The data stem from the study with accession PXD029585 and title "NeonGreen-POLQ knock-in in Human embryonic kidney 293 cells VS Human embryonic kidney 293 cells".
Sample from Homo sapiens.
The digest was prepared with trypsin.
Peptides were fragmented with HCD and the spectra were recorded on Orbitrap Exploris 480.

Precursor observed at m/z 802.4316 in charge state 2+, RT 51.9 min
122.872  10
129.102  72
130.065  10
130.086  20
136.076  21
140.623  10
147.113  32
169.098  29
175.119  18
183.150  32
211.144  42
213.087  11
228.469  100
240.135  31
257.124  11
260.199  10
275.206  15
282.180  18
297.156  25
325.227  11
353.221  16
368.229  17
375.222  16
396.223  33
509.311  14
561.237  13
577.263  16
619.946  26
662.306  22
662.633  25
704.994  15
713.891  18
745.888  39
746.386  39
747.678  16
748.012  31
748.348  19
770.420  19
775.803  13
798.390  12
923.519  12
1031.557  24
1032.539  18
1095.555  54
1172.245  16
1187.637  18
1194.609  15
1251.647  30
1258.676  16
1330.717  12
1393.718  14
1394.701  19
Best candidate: LPAAGVGDMVM[Oxidation]ATVKK (confidence 60%); LPAAGVGDM[Oxidation]VMATVKK (confidence 40%)
The fragments leave the site open.
From protein: Large ribosomal subunit protein uL14 (RPL23, P62829); Location: 52-67
Fragment annotation (best match):
m/z 147.113: y1 +K
m/z 275.206: y2 +K
m/z 923.519: y8
m/z 1095.555: y10 +GD
m/z 1194.609: y11 +V
m/z 1251.647: y12 +G
m/z 1393.718: y14 +AA
m/z 745.888: y15++ +P
m/z 211.144: b2 +LP
m/z 282.180: b3 +A
m/z 353.221: b4 +A
m/z 509.311: b6 +GV
m/z 129.102: y1-H2O
m/z 130.086: y1-NH3
m/z 1031.557: y10-CH4SO
m/z 1258.676: y13-CH4SO
m/z 713.891: y15-CH4SO++
m/z 183.150: a2
m/z 240.135: internal PAA
m/z 297.156: internal PAAG
m/z 396.223: internal PAAGV
m/z 746.386: y15++ iso1